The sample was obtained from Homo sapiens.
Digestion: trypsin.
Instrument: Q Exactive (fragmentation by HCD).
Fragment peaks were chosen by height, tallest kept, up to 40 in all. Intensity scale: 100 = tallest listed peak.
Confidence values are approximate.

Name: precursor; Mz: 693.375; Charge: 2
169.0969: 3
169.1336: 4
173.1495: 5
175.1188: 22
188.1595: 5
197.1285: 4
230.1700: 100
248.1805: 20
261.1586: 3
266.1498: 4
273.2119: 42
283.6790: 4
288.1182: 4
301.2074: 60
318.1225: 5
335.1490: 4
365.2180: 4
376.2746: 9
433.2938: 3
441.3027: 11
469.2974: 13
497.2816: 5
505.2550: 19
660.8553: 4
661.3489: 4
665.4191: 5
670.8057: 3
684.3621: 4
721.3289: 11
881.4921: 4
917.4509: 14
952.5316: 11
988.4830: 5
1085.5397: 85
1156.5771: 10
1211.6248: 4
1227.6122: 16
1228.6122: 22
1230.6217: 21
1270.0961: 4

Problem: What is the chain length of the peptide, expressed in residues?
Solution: Its length is 11 residues.

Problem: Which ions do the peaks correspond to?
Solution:
175.1188  y1
335.1490  y2
505.2550  y4
721.3289  y6
917.4509  y8
988.4830  y9
1085.5397  y10
301.2074  b1
469.2974  b3
665.4191  b5
881.4921  b7
952.5316  b8
1211.6248  b10
318.1225  y2-NH3
273.2119  a1
441.3027  a3
684.3621  precursor-H2O++
169.0969  internal PA
169.1336  internal PV-CO
197.1285  internal PV
266.1498  internal PAP
288.1182  internal SEA
365.2180  internal PAPV
230.1700  tag ion

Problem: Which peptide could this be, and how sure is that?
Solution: {"(tmt)-APAPVSEAVC(cam)R": 0.99}

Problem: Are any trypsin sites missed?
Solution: None were missed.